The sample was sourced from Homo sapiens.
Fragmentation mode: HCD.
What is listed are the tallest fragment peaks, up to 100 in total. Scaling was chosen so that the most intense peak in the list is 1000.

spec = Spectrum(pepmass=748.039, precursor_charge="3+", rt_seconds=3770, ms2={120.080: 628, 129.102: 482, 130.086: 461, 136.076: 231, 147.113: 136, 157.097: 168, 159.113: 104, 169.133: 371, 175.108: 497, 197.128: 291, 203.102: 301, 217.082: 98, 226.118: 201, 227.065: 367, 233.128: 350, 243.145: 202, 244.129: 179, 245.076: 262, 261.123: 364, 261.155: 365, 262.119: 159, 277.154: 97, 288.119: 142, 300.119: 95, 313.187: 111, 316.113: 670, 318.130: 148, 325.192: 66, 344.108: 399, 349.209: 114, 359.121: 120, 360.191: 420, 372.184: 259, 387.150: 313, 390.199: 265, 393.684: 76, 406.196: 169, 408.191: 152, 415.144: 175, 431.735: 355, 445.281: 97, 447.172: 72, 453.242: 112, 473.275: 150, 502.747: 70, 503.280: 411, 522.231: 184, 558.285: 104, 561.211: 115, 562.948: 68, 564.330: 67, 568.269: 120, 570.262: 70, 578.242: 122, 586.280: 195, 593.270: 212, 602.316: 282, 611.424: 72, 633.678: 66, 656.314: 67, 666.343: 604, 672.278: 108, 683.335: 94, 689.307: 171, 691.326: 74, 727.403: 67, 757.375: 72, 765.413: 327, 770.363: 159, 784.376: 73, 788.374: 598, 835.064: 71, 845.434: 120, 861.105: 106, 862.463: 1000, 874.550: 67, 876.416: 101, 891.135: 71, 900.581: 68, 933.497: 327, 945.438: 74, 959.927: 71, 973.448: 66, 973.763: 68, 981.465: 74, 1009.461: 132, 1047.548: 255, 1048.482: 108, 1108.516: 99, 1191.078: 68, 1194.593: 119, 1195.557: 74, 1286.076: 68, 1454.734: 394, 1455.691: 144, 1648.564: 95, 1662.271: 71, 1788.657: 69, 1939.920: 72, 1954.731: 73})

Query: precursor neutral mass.
2241.095 Da, which is the difference m/z − 1.00728 multiplied by 3.

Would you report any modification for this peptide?
No modification to report.

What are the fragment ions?
147.11: y1+ +K | 261.16: y2+ +N | 390.20: y3+ +E | 503.28: y4+ +L | 666.34: y5+ +Y | 765.41: y6+ +V | 862.46: y7+ +P | 431.74: y7++ | 933.50: y8+ +A | 1047.55: y9+ +N | 1194.59: y10+ +F | 1454.73: y12+ +PY | 203.10: b2+ +TT | 318.13: b3+ +D | 447.17: b4+ +E | 561.21: b5+ +N | 689.31: b6+ +K | 788.37: b7+ +V | 1048.48: b9+ +PY | 1195.56: b10+ +F | 129.10: y1-H2O+ | 130.09: y1-NH3+ | 243.15: y2-H2O+ | 244.13: y2-NH3+ | 372.18: y3-H2O+ | 845.43: y7-NH3+ | 300.12: b3-H2O+ | 672.28: b6-NH3+ | 770.36: b7-H2O+ | 175.11: a2+ | 169.13: int VP-CO | 197.13: int VP | 217.08: int TD | 227.07: int DE-H2O | 233.13: int PY-CO | 245.08: int DE | 261.12: int PY | 262.12: int FN | 277.15: int YL | 359.12: int DEN | 360.19: int VPY | 406.20: int YLE | 408.19: int PYF | 473.28: int PVYL | 522.23: int PYFN | 593.27: int PYFNA | 602.32: int PVYLE | 120.08: imm(F) | 136.08: imm(Y)

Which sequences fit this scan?
  TTDENKVPYFNAPVYLENK (99%)

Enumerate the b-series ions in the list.
b2, b3, b4, b5, b6, b7, b9 and b10.

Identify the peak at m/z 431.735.
That's y7++ at m/z 431.735, in other words the last 7 residues (PVYLENK), charge 2+.